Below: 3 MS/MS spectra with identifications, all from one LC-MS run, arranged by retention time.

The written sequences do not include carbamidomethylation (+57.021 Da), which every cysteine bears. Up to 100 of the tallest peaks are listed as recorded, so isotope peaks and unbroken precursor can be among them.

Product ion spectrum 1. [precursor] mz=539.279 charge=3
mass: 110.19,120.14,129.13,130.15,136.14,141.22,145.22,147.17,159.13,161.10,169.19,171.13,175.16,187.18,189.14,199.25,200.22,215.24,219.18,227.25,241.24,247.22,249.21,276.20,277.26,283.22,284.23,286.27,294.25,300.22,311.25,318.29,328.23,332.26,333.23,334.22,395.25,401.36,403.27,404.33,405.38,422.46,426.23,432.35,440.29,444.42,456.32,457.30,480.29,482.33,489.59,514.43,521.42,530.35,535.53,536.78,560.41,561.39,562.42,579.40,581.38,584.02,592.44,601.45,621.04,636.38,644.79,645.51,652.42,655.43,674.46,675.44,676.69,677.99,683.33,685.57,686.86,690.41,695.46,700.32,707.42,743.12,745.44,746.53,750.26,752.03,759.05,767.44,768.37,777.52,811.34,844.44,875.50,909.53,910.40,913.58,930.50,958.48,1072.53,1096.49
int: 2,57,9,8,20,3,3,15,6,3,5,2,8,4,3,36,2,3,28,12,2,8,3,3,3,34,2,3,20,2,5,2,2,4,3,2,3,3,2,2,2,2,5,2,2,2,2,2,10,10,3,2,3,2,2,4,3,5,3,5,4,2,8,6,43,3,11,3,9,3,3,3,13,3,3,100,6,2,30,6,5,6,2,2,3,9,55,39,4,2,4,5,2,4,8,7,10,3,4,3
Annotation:
* 147.17 = y_1
* 294.25 = y_2
* 480.29 = y_3
* 579.40 = y_4
* 707.42 = y_5
* 844.44 = y_6
* 958.48 = y_7
* 1072.53 = y_8
* 601.45 = y_9++
* 644.79 = y_10++
* 695.46 = y_11++
* 752.03 = y_12++
* 227.25 = b_2
* 328.23 = b_3
* 909.53 = b_8
* 129.13 = y_1-H2O
* 592.44 = y_9-H2O++
* 199.25 = a_2
* 110.19 = Imm-H
* 120.14 = Imm-F
* 159.13 = Imm-W
Candidates, best first: {"ILTSENNHQVWFK": "99%"}
Calculated monoisotopic mass: 1614.8154 Da

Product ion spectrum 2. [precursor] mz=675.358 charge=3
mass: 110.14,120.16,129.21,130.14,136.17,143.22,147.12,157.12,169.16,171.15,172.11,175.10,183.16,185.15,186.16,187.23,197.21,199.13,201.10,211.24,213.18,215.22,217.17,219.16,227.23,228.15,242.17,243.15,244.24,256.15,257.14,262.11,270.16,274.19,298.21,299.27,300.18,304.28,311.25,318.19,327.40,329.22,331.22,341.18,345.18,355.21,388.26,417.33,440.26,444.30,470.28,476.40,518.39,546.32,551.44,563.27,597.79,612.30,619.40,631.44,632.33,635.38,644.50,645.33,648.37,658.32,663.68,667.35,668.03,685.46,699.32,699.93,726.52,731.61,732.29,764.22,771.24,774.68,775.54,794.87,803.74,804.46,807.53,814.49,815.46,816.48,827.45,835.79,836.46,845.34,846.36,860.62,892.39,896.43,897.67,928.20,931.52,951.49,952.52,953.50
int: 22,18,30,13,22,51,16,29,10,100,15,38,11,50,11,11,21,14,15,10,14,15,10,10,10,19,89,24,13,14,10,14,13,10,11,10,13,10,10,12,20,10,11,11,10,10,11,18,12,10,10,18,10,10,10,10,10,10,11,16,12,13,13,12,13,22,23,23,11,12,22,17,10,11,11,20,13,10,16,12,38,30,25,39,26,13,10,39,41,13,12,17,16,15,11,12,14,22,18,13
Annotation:
* 175.10 = y_1
* 417.33 = y_3
* 814.49 = y_7
* 951.49 = y_8
* 835.79 = y_16++
* 171.15 = b_2
* 242.17 = b_3
* 355.21 = b_4
* 699.32 = b_8
* 804.46 = b_17++
* 157.12 = y_1-H2O
* 143.22 = a_2
* 110.14 = Imm-H
* 815.46 = y_7 13C
Candidates, best first: {"VAALGSEAGGM(ox)LHGLQVLER": "99%"}
Calculated monoisotopic mass: 2023.0521 Da

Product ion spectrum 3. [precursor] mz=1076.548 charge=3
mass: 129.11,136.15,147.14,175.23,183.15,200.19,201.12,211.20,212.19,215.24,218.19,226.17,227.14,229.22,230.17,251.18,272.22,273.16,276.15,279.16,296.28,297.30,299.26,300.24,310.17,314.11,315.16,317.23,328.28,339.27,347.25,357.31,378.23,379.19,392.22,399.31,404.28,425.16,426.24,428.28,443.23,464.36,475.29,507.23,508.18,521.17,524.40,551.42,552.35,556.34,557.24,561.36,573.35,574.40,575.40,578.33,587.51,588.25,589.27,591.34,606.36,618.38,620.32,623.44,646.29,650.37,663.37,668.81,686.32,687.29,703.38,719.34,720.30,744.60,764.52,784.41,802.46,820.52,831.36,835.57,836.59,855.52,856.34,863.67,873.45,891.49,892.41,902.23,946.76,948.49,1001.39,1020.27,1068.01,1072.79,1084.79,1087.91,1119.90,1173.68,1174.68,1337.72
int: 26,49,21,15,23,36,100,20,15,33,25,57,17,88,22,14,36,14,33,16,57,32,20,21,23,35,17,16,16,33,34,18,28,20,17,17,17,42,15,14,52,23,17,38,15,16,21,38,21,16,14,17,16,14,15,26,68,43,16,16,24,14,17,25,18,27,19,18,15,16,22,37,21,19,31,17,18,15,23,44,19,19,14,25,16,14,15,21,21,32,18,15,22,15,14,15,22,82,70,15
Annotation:
* 147.14 = y_1
* 218.19 = y_2
* 317.23 = y_3
* 464.36 = y_4
* 551.42 = y_5
* 650.37 = y_6
* 764.52 = y_7
* 835.57 = y_8
* 948.49 = y_9
* 1173.68 = y_11
* 587.51 = y_11++
* 1020.27 = y_19++
* 1119.90 = y_21++
* 229.22 = b_2
* 328.28 = b_3
* 443.23 = b_4
* 606.36 = b_5
* 719.34 = b_6
* 820.52 = b_7
* 891.49 = b_8
* 129.11 = y_1-H2O
* 200.19 = y_2-H2O
* 299.26 = y_3-H2O
* 211.20 = b_2-H2O
* 310.17 = b_3-H2O
* 425.16 = b_4-H2O
* 588.25 = b_5-H2O
* 802.46 = b_7-H2O
* 201.12 = a_2
* 300.24 = a_3 or y_3-NH3
* 946.76 = y_18++ or b_18++
* 136.15 = Imm-Y
* 426.24 = b_4-H2O 13C
* 589.27 = b_5-H2O 13C
* 720.30 = b_6 13C
* 836.59 = y_8 13C
* 1174.68 = y_11 13C
Candidates, best first: {"EVVDYLTAVAQM(ox)KPDSGAYPQLANVSFVAK": "99%"}
Calculated monoisotopic mass: 3226.6220 Da

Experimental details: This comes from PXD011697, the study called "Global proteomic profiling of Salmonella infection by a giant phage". Sample details: organism: Salmonella enterica serovar Typhimurium; material: cells; medium: M9CA medium with glucose. Cleavage enzyme: trypsin. The instrument was Orbitrap Fusion Lumos. MS2 resolution: low (0.5 m/z tolerance).